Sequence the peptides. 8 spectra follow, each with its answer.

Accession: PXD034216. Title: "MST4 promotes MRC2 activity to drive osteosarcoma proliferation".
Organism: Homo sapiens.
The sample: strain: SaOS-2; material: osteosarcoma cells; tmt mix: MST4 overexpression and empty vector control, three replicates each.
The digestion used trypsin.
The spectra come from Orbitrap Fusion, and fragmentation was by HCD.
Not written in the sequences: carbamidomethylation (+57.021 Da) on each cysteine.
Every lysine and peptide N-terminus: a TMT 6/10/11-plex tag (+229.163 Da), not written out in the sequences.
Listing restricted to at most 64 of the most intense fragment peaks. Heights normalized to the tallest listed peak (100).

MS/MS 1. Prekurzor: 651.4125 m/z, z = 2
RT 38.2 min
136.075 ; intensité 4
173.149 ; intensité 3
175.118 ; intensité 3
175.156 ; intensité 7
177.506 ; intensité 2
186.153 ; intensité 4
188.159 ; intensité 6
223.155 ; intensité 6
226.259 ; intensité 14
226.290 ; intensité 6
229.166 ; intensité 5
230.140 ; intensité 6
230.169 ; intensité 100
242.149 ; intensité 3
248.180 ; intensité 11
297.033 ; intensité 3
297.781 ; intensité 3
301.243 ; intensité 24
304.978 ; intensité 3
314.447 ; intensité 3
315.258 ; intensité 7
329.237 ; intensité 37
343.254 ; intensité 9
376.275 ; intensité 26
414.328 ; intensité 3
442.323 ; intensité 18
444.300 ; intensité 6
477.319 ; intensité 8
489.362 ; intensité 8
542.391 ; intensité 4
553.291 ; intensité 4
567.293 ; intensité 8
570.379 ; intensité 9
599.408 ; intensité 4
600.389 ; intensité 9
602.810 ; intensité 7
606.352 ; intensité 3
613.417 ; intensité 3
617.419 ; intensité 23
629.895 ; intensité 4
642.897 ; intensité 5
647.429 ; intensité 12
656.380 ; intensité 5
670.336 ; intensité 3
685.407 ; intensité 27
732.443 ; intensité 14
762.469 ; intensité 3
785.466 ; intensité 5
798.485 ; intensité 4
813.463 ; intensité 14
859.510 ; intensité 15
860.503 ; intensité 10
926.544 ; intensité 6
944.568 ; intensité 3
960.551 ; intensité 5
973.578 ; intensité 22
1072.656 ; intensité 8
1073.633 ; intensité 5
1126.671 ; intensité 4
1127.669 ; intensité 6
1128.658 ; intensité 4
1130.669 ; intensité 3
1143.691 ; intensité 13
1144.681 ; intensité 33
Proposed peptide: VLQDQLK - 0.99
Share of listed intensity explained: 58% | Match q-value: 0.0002 | Protein's organism: Homo sapiens | Neutral mass: 1300.810 Da
Marked peaks:
y1 376.275
y2 489.362
y3 617.419
y4 732.443
y5 860.503
y6 973.578
b1 329.237
b2 442.323
b3 570.379
b4 685.407
b5 813.463
b6 926.544
y3-H2O 599.408
y3-NH3 600.389
a1 301.243
a2 414.328
a3 542.391
a5 785.466
precursor-NH3++ 642.897
int. LQ 242.149
intact tag 230.169

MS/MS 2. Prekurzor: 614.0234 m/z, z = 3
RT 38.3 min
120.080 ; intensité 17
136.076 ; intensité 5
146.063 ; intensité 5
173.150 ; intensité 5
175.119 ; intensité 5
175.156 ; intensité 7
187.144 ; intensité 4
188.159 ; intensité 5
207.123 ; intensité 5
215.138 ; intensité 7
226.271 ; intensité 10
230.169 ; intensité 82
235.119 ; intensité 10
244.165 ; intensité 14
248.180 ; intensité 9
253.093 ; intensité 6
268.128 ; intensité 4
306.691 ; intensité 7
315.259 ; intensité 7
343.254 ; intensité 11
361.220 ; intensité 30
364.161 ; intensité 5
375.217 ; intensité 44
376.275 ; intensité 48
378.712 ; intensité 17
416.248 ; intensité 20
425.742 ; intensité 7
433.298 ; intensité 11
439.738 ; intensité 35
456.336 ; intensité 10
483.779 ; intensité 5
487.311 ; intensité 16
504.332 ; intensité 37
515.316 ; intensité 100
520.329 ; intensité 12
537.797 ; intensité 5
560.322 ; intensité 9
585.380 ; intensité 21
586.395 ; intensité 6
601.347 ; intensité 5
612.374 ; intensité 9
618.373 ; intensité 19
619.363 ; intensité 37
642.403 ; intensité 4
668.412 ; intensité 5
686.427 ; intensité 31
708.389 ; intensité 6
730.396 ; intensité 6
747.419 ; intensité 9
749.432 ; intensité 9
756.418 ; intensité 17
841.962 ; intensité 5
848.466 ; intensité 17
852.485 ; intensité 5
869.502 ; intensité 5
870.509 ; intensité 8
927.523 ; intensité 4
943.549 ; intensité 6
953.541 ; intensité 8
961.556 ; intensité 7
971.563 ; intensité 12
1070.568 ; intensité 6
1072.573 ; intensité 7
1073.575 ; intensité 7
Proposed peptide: LLETPSTLHDQK - 0.99
Share of listed intensity explained: 41% | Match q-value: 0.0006 | Protein's organism: Homo sapiens | Neutral mass: 1839.048 Da
Marked peaks:
y1 376.275
y2 504.332
y3 619.363
y4 756.418
y4++ 378.712
y5 869.502
b1 343.254
b2 456.336
b3 585.380
b4 686.427
b6 870.509
b7 971.563
y2-NH3 487.311
y3-H2O 601.347
b4-H2O 668.412
b7-H2O 953.541
a1 315.259
intact tag 230.169

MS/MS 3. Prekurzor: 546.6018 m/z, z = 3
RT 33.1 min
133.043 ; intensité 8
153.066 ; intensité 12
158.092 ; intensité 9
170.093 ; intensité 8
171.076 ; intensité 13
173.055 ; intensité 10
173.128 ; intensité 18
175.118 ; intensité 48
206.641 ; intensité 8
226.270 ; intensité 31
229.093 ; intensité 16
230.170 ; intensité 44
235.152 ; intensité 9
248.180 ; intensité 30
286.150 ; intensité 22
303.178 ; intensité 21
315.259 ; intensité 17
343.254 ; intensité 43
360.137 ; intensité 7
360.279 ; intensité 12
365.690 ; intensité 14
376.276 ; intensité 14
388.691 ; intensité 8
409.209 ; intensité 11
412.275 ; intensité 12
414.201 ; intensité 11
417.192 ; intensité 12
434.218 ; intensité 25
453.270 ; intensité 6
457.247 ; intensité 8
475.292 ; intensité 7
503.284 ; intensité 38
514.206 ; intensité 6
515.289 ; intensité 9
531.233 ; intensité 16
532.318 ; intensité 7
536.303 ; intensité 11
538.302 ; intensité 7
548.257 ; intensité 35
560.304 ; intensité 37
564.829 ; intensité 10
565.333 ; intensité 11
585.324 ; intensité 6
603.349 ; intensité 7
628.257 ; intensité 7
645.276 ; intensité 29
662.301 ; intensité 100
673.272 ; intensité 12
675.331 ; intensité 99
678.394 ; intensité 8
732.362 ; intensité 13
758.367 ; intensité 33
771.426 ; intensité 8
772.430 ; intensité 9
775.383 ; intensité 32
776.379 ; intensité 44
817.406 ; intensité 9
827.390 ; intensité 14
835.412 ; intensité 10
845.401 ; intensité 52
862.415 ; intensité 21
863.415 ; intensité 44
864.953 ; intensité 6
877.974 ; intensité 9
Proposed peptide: LCGDTSLNNMQR - 0.99
Share of listed intensity explained: 68% | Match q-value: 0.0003 | Protein's organism: Homo sapiens | Neutral mass: 1636.784 Da
Marked peaks:
y1 175.118
y2 303.178
y3 434.218
y4 548.257
y5 662.301
y6 775.383
y7 862.415
b1 343.254
b2 503.284
b3 560.304
b4 675.331
b5 776.379
b6 863.415
y1-NH3 158.092
y2-NH3 286.150
y3-NH3 417.192
y4-NH3 531.233
y5-NH3 645.276
b5-H2O 758.367
b6-H2O 845.401
a1 315.259
a2 475.292
a6 835.412
int. GD 173.055
int. NN 229.093
Imm-C(cam) 133.043
intact tag 230.170

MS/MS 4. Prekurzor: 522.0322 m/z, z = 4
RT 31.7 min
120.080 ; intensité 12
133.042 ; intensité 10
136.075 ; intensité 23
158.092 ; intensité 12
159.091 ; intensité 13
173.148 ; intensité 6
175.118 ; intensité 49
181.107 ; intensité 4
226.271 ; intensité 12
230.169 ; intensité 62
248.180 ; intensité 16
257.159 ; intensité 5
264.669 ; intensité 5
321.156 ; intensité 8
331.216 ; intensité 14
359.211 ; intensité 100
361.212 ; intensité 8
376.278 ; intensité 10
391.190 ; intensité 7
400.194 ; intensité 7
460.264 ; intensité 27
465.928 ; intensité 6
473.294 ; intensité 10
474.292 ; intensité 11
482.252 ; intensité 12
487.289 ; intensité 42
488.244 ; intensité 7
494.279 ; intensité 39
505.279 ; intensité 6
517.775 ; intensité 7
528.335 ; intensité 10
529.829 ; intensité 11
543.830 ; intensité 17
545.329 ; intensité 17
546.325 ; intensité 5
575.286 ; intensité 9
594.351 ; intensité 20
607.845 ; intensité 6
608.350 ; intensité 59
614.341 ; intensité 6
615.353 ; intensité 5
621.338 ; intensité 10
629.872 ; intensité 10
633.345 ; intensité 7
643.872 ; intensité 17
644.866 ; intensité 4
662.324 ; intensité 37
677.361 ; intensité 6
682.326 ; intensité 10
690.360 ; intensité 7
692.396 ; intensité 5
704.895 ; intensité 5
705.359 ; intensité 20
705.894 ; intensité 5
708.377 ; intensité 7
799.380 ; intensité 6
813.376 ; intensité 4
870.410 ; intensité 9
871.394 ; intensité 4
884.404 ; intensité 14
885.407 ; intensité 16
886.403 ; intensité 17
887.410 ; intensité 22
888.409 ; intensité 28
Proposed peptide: EEQKLEAHSDWVR - 0.99
Share of listed intensity explained: 51% | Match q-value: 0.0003 | Protein's organism: Homo sapiens | Neutral mass: 2084.100 Da
Marked peaks:
y1 175.118
y3 460.264
y4 575.286
y5 662.324
y6 799.380
y6++ 400.194
y7 870.410
b1 359.211
b4++ 487.289
b5++ 543.830
b6++ 608.350
b7++ 643.872
y1-NH3 158.092
y2-NH3 257.159
y6-H2O++ 391.190
a1 331.216
precursor-NH3++++ 517.775
Imm-W 159.091
intact tag 230.169

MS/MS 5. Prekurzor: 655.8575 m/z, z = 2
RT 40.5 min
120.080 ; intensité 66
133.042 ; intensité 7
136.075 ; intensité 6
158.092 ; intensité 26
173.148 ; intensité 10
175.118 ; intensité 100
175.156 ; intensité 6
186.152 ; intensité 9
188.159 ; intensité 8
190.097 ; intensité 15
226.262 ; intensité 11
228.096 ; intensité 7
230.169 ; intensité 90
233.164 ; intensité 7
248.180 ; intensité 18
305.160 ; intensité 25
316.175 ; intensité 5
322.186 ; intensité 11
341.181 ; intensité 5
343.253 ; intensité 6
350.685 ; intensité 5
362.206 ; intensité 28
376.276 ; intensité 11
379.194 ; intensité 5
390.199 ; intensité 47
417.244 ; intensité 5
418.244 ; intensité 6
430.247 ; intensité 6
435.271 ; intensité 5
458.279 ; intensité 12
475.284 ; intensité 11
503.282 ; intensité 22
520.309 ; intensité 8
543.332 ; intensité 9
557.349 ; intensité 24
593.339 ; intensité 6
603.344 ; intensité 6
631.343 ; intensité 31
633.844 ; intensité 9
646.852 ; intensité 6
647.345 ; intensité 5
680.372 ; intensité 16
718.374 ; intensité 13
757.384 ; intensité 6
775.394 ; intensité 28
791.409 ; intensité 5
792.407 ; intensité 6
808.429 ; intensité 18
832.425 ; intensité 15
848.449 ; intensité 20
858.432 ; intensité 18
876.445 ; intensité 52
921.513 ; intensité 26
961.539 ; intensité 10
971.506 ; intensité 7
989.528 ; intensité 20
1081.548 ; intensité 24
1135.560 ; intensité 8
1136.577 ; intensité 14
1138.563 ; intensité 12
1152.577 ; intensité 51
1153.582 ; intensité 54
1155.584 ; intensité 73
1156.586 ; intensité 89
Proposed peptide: CLQSGTLFR - 0.99
Share of listed intensity explained: 56% | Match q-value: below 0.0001 | Protein's organism: Homo sapiens | Neutral mass: 1309.700 Da
Marked peaks:
y1 175.118
y2 322.186
y3 435.271
y5 593.339
y6 680.372
y7 808.429
y8 921.513
b1 390.199
b2 503.282
b3 631.343
b4 718.374
b5 775.394
b6 876.445
b7 989.528
y1-NH3 158.092
y2-NH3 305.160
y3-NH3 418.244
y7-NH3 791.409
b5-H2O 757.384
b6-H2O 858.432
b7-H2O 971.506
a1 362.206
a2 475.284
a3 603.344
a6 848.449
precursor-H2O++ 646.852
precursor-NH3++ 647.345
Imm-F 120.080
Imm-C(cam) 133.042
intact tag 230.169

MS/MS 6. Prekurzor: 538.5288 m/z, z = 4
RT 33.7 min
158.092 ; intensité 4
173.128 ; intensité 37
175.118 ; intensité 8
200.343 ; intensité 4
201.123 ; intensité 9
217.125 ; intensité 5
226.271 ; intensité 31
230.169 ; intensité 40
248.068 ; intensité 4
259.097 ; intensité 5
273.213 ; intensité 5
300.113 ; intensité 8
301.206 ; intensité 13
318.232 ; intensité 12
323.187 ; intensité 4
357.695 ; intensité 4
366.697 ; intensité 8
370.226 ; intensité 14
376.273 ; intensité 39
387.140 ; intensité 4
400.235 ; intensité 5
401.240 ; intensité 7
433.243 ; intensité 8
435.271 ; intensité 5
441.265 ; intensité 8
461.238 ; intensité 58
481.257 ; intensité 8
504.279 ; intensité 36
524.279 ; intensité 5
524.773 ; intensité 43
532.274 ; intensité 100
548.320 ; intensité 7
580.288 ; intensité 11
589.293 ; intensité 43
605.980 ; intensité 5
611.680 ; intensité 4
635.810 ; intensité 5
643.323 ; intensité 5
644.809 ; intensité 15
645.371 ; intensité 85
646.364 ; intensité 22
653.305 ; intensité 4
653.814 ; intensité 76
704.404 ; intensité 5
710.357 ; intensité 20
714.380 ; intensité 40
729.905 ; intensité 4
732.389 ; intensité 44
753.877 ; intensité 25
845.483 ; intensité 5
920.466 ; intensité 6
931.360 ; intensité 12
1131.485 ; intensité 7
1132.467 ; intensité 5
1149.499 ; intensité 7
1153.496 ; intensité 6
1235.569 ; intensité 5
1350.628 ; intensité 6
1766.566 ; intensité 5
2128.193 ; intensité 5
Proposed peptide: ACALSIEESCRPGDK - 0.99
Share of listed intensity explained: 65% | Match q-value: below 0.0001 | Protein's organism: Homo sapiens | Neutral mass: 2150.086 Da
Marked peaks:
y1 376.273
y3 548.320
y4++ 323.187
y5++ 401.240
y6++ 481.257
y7++ 524.773
y8++ 589.293
y9++ 653.814
y10++ 710.357
b1 301.206
b2 461.238
b3 532.274
b5 732.389
b10 1350.628
y8-H2O++ 580.288
y9-H2O++ 644.809
b5-H2O 714.380
a1 273.213
a2 433.243
a3 504.279
int. LS-CO 173.128
int. LS 201.123
int. SC 248.068
intact tag 230.169

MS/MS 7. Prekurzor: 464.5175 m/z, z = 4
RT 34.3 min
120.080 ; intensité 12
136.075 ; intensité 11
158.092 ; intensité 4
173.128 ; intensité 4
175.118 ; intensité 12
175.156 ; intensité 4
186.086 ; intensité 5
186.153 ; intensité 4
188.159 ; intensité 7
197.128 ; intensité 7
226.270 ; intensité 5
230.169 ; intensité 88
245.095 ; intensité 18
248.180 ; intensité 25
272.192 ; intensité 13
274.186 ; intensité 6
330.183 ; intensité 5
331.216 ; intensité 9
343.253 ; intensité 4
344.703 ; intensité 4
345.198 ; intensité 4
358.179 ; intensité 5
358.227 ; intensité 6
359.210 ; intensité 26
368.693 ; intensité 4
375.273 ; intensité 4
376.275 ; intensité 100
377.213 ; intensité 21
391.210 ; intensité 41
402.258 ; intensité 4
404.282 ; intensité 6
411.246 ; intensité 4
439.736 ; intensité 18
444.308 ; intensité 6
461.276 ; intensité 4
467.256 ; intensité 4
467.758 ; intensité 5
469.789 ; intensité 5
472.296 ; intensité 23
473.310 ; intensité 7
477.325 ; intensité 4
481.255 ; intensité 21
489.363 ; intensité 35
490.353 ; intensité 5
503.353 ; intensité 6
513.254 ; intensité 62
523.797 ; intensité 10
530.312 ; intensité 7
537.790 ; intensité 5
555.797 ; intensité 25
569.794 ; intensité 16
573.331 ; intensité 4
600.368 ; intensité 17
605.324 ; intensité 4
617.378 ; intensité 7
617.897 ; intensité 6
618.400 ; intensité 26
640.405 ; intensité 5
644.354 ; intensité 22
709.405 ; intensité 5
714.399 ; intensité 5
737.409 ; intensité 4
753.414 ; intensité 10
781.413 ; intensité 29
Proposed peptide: TAQNHPM(ox)LVELK - 0.99
Share of listed intensity explained: 55% | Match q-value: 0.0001 | Protein's organism: Homo sapiens | Neutral mass: 1854.041 Da
Marked peaks:
y1 376.275
y2 489.363
y3 618.400
b1 331.216
b2 402.258
b3 530.312
b4 644.354
b5 781.413
b5++ 391.210
b6++ 439.736
b7++ 513.254
b8++ 569.794
a5 753.414
int. PM(ox) 245.095
int. PM(ox)L 358.179
intact tag 230.169

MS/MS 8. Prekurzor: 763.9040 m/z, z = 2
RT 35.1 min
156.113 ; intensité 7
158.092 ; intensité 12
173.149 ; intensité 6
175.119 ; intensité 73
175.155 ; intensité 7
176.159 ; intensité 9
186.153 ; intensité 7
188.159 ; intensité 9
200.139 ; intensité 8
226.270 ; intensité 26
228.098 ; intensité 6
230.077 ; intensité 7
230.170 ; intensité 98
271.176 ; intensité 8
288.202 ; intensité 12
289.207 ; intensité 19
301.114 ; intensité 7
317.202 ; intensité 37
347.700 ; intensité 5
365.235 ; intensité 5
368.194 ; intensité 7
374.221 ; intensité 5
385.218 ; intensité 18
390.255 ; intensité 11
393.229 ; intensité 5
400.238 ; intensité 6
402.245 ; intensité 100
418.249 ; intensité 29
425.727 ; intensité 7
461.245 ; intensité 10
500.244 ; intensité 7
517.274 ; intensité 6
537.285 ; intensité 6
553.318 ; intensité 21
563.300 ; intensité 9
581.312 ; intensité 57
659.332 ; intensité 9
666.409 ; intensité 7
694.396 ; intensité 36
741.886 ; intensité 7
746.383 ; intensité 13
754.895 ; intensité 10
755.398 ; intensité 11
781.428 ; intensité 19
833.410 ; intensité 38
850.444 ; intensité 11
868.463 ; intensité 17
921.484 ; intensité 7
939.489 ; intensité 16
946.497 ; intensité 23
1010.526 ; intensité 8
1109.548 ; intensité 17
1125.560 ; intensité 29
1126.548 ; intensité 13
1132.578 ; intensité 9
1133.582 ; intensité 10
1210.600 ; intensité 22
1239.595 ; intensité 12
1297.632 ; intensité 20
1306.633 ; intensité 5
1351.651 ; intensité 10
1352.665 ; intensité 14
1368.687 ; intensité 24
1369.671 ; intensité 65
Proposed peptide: STYISSAADNIR - 0.99
Share of listed intensity explained: 73% | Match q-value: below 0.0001 | Protein's organism: Homo sapiens | Neutral mass: 1525.793 Da
Marked peaks:
y1 175.119
y2 288.202
y3 402.245
y4 517.274
y7 746.383
y8 833.410
y9 946.497
y10 1109.548
y11 1210.600
b1 317.202
b2 418.249
b3 581.312
b4 694.396
b5 781.428
b6 868.463
b7 939.489
b8 1010.526
b9 1125.560
b10 1239.595
b11 1352.665
y1-NH3 158.092
y2-NH3 271.176
y3-NH3 385.218
y4-NH3 500.244
b2-H2O 400.238
b3-H2O 563.300
b6-H2O 850.444
b7-H2O 921.484
a1 289.207
a2 390.255
a3 553.318
precursor-H2O++ 754.895
precursor-NH3++ 755.398
int. DN 230.077
int. ADN 301.114
intact tag 230.170